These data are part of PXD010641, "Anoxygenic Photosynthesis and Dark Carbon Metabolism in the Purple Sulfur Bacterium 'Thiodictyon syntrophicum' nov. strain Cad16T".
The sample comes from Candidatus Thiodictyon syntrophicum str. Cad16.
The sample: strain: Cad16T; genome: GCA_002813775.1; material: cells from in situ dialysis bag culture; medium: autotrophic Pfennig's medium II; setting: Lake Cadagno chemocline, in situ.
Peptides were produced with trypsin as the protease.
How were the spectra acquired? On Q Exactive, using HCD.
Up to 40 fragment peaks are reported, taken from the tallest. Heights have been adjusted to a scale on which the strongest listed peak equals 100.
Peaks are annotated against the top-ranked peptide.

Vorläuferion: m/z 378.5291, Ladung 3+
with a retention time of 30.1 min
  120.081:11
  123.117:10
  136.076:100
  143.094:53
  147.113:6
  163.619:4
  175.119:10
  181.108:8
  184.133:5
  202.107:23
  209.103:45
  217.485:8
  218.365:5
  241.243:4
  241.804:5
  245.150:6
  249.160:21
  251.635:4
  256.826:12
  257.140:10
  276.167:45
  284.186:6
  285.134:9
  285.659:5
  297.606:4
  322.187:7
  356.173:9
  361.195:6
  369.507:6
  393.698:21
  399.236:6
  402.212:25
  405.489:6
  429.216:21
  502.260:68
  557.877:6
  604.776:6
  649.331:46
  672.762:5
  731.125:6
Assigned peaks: 136.076 imm Y, 502.260 y4, 649.331 y5, 276.167 y2, 209.103 int. AH, 393.698 y6++, 249.160 a2, 429.216 y7++, 120.081 imm F, 257.140 int. HF-CO, 175.119 y1, 285.134 int. HF, 356.173 int. AHF, 181.108 int. AH-CO, 322.187 int. IAH, 251.635 y4++
First choice: YIAHFPETR [high]
PTMs: none | Molecular formula: C53H76N14O14 | Error: -0.9 ppm | Cleavages seen: 6 of 8 | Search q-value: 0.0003